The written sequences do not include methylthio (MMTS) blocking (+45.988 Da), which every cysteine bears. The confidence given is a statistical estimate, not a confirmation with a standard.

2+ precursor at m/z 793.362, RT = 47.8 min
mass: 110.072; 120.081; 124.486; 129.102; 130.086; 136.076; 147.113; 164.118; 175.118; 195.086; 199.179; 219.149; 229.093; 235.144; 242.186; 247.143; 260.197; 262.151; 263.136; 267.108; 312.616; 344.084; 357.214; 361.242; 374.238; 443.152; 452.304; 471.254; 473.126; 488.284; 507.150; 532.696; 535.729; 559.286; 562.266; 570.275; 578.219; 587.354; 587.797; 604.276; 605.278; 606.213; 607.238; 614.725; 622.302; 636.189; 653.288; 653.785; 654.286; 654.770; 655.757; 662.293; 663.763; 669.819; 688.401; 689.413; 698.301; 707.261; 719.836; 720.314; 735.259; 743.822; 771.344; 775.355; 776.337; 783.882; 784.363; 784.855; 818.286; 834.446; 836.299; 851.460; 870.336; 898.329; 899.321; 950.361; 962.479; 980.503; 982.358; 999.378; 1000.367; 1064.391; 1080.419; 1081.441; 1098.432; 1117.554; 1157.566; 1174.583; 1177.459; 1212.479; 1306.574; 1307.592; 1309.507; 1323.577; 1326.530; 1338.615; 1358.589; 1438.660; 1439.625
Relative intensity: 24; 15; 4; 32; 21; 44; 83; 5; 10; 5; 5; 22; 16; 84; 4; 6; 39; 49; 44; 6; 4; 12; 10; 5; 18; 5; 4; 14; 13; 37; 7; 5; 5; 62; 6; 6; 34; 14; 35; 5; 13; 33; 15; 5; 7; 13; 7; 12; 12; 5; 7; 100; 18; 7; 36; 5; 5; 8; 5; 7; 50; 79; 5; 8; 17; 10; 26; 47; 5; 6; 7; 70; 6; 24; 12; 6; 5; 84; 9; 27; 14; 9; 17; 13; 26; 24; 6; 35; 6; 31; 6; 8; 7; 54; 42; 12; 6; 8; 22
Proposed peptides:
1. VYCGHEYTVNNLK (prob. 0.99)
Mods: only the fixed ones
Calculated mass: 1584.7065 Da
Cleavages seen: 12 of 12
Protein's organism: Rattus norvegicus
Residues whose order the peaks leave open: none
Fragment ions: {"662.293": "y11^2", "980.503": "y8", "235.144": "a2", "147.113": "y1", "743.822": "y12^2", "851.460": "y7", "559.286": "y9^2", "1323.577": "y11", "735.259": "b6", "784.855": "p-NH3^2", "263.136": "b2", "136.076": "Imm-Y", "1326.530": "b11", "260.197": "y2", "488.284": "y4", "688.401": "y6", "587.797": "y10^2", "1174.583": "y10", "578.219": "a5", "606.213": "b5", "129.102": "y1-H2O", "1212.479": "b10", "999.378": "b8", "1098.432": "b9", "784.363": "p-H2O^2", "898.329": "b7", "1117.554": "y9", "110.072": "Imm-H", "1439.625": "b12", "130.086": "y1-NH3", "374.238": "y3", "663.763": "b11^2", "1080.419": "b9-H2O", "229.093": "int NN", "587.354": "y5", "471.254": "y4-NH3", "473.126": "int CGHE", "654.286": "y11-NH3^2 M+1", "653.785": "y11-NH3^2", "344.084": "int CGH", "357.214": "y3-NH3", "707.261": "a6", "1309.507": "b11-NH3", "720.314": "b12^2", "507.150": "int YCGH", "653.288": "y11-H2O^2", "834.446": "y7-NH3", "1157.566": "y10-NH3", "1306.574": "y11-NH3", "267.108": "int HE", "962.479": "y8-H2O", "654.770": "b11-H2O^2", "195.086": "int GH", "242.186": "y2-H2O"}

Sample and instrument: The sample comes from Rattus norvegicus. Sample details: strain: BXH6 recombinant inbred; material: liver; genotype: Tuft1 nonsense mutant. Digestion enzyme: trypsin. Fragmentation by HCD; spectra measured on Orbitrap Exploris 480.